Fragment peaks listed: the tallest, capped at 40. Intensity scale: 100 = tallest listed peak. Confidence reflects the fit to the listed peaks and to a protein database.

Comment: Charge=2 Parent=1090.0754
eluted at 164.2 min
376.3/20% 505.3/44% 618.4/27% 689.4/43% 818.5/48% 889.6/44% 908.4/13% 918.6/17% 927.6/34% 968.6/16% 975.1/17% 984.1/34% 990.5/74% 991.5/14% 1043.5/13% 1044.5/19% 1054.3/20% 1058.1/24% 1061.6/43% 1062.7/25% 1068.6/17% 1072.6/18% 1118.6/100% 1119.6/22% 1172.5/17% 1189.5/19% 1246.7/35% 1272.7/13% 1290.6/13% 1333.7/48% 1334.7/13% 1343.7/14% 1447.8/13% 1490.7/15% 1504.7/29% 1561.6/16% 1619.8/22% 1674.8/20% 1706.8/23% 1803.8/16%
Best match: VLLFSDGNSQGATAEAIEK[TMT6plex] - 99%
Modified residues: a TMT 6/10/11-plex tag on K19
Formula: C92[13C]4H156N23[15N]O33
Error: -0.4 ppm
Backbone bonds with an ion: 17 of 18
Protein match: Collagen alpha-1(VI) chain (Col6a1, Q04857)
Stretches of unproven order: V1-L2
Peak identities: y9 (1118.6), y7 (990.5), y11 (1333.7), y5 (818.5), y2 (505.3), y6 (889.6), y4 (689.4), y8 (1061.6), y10 (1246.7), y16(2+) (927.6), y17(2+) (984.1), y13 (1504.7), y3 (618.4), y8+i (1062.7), y15 (1706.8), y9+i (1119.6), y14 (1619.8), b17 (1674.8), y1 (376.3), y8-NH3 or b10-NH3 (1044.5), b12 (1189.5), b12-NH3 (1172.5), y17-H2O(2+) (975.1), y16-H2O(2+) (918.6), b18 (1803.8), b16 (1561.6), b15 (1490.7), y7+i (991.5), b14-H2O (1343.7), y11+i (1334.7), b10-H2O (1043.5), y12 (1447.8), b13-H2O (1272.7), b13 (1290.6)

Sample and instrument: Derived from Mus musculus. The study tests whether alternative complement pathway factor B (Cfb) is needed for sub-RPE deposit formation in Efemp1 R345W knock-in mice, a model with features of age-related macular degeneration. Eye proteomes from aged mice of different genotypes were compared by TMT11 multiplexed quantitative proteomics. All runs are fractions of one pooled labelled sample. Enzyme used for proteolysis: trypsin. Acquired on Orbitrap Fusion Lumos with CID. MS2 resolution: low (0.5 m/z tolerance).